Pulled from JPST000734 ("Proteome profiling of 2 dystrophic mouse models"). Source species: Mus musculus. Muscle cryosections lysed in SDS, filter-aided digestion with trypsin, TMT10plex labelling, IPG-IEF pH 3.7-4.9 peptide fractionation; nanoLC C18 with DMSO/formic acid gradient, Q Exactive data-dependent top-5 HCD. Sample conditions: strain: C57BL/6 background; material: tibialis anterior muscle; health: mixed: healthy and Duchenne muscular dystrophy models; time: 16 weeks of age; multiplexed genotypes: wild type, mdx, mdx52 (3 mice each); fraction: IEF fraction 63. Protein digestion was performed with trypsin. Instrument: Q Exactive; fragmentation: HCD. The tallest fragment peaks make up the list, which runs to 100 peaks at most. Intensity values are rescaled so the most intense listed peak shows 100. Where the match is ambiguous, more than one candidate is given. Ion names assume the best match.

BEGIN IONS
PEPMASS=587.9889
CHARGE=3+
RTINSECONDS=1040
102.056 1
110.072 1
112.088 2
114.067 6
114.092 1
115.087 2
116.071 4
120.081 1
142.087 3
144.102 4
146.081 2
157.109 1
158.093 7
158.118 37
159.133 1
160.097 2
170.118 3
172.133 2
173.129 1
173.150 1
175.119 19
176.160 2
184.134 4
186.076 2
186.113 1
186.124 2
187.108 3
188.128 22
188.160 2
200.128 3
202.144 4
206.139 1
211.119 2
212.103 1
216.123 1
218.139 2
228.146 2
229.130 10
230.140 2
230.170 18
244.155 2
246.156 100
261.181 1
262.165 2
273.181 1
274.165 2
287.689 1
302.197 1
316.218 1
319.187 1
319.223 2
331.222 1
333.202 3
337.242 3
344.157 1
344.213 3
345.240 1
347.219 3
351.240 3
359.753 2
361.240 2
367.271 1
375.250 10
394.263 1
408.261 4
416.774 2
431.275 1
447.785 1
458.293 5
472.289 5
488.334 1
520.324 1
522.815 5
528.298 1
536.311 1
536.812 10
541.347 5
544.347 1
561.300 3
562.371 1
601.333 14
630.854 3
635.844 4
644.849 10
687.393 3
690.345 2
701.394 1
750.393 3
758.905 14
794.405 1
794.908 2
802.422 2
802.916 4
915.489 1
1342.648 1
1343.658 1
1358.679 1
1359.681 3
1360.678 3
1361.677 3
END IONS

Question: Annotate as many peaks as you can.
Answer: y1 +R 175.119, y2 +A 246.156, y5 +SID 561.300, y6 +E 690.345, b1 +[+229.1629]-N 344.213, b2++ +K[+229.1629] 351.240, b3++ +N 408.261, b4++ +Q 472.289, b5++ +E 536.812, b6++ +E 601.333, b7++ +S 644.849, b8++ +I 701.394, b9++ +D 758.905, y1-H2O 157.109, y1-NH3 158.093, y2-H2O 228.146, y2-NH3 229.130, y3-NH3 344.157, b5-NH3++ 528.298, b7-H2O++ 635.844, b9-NH3++ 750.393, a1 316.218, immonium E 102.056, immonium R-NH3 112.088, intact tag 230.170

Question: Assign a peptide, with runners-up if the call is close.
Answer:
1) [+229.1629]-NK[+229.1629]NQEESIDAR [99%]